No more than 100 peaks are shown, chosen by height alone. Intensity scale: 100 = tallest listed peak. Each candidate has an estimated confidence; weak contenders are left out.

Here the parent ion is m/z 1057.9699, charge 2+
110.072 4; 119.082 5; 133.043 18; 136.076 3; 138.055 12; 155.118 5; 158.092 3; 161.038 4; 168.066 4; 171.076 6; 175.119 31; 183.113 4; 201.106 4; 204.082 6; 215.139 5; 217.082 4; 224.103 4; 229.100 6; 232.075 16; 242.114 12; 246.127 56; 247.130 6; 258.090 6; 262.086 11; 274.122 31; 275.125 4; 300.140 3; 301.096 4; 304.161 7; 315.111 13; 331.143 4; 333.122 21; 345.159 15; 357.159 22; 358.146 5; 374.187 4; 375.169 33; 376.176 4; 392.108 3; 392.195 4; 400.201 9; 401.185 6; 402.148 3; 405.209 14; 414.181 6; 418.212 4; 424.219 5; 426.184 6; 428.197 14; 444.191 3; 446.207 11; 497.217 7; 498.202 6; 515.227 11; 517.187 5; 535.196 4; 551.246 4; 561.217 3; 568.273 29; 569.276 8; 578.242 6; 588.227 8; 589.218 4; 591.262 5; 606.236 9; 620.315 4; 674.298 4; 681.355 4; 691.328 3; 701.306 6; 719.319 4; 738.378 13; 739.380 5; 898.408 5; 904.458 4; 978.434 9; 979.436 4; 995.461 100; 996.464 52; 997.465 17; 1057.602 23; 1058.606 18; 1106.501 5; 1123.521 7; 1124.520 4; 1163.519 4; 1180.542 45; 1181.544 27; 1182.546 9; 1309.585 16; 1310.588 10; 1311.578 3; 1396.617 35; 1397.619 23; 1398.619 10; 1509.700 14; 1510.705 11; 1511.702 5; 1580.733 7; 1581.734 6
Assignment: C(cam)LTC(cam)ALSEGQPC(cam)GIYTER
Probability correct: 99%
Mass error: +1.0 ppm
From protein: Insulin-like growth factor-binding protein 3 (IGFBP3, P17936)
Species: Homo sapiens
Order not shown by the fragments: C1-L2
Matched peaks: y8 = 995.461 | a2 = 246.127 | y8 M+1 = 996.464 | y10 = 1180.542 | y12 = 1396.617 | b3 = 375.169 | b2 = 274.122 | y1 = 175.119 | y4 = 568.273 | y10 M+1 = 1181.544 | y12 M+1 = 1397.619 | b3-H2O = 357.159 | TC(cam)A internal = 333.122 | a1 = 133.043 | y8 M+2 = 997.465 | C(cam)A internal = 232.075 | y11 = 1309.585 | C(cam)AL internal = 345.159 | PC(cam)GI internal = 428.197 | y13 = 1509.700 | y3 = 405.209 | y6 = 738.378 | PC(cam)G internal = 315.111 | TC(cam) internal = 262.086 | LTC(cam)A internal = 446.207 | y13 M+1 = 1510.705 | y11 M+1 = 1310.588 | y12 M+2 = 1398.619 | y8-NH3 = 978.434 | y10 M+2 = 1182.546 | b5 = 606.236 | y4 M+1 = 569.276 | b5-H2O = 588.227 | y9 = 1123.521 | y14 = 1580.733 | y2 = 304.161 | a5 = 578.242 | a2 M+1 = 247.130 | b6-H2O = 701.306 | PC(cam) internal = 258.090 | y14 M+1 = 1581.734 | LT internal = 215.139 | y6 M+1 = 739.380 | y13 M+2 = 1511.702 | b4-H2O = 517.187 | y7 = 898.408 | y9-NH3 = 1106.501 | PC(cam)GIY internal = 591.262 | y8-NH3 M+1 = 979.436 | C(cam)GI internal = 331.143 | y4-NH3 = 551.246 | b6 = 719.319 | y9 M+1 = 1124.520 | y10-NH3 = 1163.519 | y5 = 681.355 | b3 M+1 = 376.176 | b2 M+1 = 275.125 | SE internal = 217.082 | b4 = 535.196 | immonium Y = 136.076 | y1-NH3 = 158.092 | a6 = 691.328

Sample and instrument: Source organism: Homo sapiens. Recorded for this sample: strain: normal human dermal fibroblasts (primary); material: cell culture supernatant (secreted proteins); treatment: untreated control; method: label-free DDA, Q Exactive. Fragmentation type: HCD.